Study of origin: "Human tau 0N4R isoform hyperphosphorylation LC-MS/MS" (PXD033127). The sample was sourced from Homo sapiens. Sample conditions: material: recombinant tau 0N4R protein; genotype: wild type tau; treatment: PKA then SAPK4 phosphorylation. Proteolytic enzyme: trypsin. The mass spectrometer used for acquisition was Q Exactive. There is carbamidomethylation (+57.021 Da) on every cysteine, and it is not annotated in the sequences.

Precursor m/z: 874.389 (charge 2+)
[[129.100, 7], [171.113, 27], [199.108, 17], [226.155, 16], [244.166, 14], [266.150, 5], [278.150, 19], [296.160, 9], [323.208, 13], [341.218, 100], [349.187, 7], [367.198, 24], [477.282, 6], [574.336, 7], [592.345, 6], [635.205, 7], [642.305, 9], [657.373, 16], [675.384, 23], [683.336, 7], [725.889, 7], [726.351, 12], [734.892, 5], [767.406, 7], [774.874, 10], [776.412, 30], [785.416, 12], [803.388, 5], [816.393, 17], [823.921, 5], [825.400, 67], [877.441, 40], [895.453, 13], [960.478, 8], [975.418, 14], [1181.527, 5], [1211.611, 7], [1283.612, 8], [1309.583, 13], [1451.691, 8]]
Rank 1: TPPAPKT(+79.97)PPS(+79.97)SGEPPK (0.50) or TPPAPKT(+79.97)PPSS(+79.97)GEPPK (0.50)
From protein: Microtubule-associated protein tau (MAPT, P10636)
Protein positions: 492-507
Neutral mass: 1746.763 Da
Annotated peaks, taking the likeliest candidate:
y3 341.218
prec-H3PO4(2+) 825.400
y9-H3PO4 877.441
a2 171.113
b4 367.198
b7-H3PO4 675.384
b3-H2O 278.150
b2 199.108
y2-H2O 226.155
y2 244.166
y9 975.418
y3-H2O 323.208
b13-H3PO4 1309.583
y14-H3PO4(2+) 726.351
y15-H3PO4(2+) 774.874
b3 296.160
y12-H3PO4(2+) 642.305
y14-H3PO4 1451.691
y12-H3PO4 1283.612
b4-H2O 349.187
y7-H3PO4 683.336
internal PPS(+79.97)SGE 635.205
b6-H2O 574.336
b6 592.345
internal PPA 266.150